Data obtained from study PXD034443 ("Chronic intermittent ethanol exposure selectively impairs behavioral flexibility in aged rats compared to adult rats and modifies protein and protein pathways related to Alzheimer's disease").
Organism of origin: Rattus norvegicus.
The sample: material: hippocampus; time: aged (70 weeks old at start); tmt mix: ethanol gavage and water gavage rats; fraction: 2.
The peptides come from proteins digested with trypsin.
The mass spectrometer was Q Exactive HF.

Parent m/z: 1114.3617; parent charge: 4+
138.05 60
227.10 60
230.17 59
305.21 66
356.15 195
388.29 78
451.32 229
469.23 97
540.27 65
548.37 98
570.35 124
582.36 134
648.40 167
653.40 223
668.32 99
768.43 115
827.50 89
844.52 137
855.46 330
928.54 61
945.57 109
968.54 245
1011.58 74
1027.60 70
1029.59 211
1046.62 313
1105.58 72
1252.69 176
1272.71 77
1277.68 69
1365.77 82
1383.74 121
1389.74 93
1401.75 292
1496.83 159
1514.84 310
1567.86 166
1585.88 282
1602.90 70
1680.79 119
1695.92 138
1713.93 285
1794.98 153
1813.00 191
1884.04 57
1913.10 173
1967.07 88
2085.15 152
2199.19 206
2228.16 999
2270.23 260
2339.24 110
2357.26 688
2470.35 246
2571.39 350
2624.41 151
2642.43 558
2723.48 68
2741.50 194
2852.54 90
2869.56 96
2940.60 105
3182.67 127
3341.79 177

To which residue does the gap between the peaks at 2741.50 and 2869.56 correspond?
gap=128.06; residue=glutamine (Q); residue mass=128.06

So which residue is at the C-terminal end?
Lysine, i.e. K.

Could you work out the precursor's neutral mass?
M = (m/z − 1.00728) × 4 = 4453.418 Da.

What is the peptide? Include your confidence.
QSK[+304.2071]PVTTPEEIAQVATISANGDK[+304.2071]DIGNIISDAMK[+304.2071] [very strong, 99%]

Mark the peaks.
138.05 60 none
227.10 60 int(PE)
230.17 59 none
305.21 66 tag ion
356.15 195 int(PEE)
388.29 78 none
451.32 229 y1
469.23 97 int(PEEI)
540.27 65 int(PEEIA)
548.37 98 none
570.35 124 none
582.36 134 y2
648.40 167 b3
653.40 223 y3
668.32 99 int(PEEIAQ)
768.43 115 y4
827.50 89 b5-NH3
844.52 137 b5
855.46 330 y5
928.54 61 b6-NH3
945.57 109 b6
968.54 245 y6
1011.58 74 none
1027.60 70 none
1029.59 211 b7-NH3
1046.62 313 b7
1105.58 72 none
1252.69 176 y9
1272.71 77 b9
1277.68 69 none
1365.77 82 y10
1383.74 121 b10-H2O
1389.74 93 none
1401.75 292 b10
1496.83 159 b11-H2O
1514.84 310 b11
1567.86 166 b12-H2O
1585.88 282 b12
1602.90 70 none
1680.79 119 none
1695.92 138 b13-H2O
1713.93 285 b13
1794.98 153 b14-H2O
1813.00 191 b14
1884.04 57 b15
1913.10 173 y12
1967.07 88 b16-H2O
2085.15 152 y14
2199.19 206 y15
2228.16 999 none
2270.23 260 y16
2339.24 110 y17-H2O
2357.26 688 y17
2470.35 246 y18
2571.39 350 y19
2624.41 151 y20-H2O
2642.43 558 y20
2723.48 68 y21-H2O
2741.50 194 y21
2852.54 90 y22-NH3
2869.56 96 y22
2940.60 105 y23
3182.67 127 none
3341.79 177 none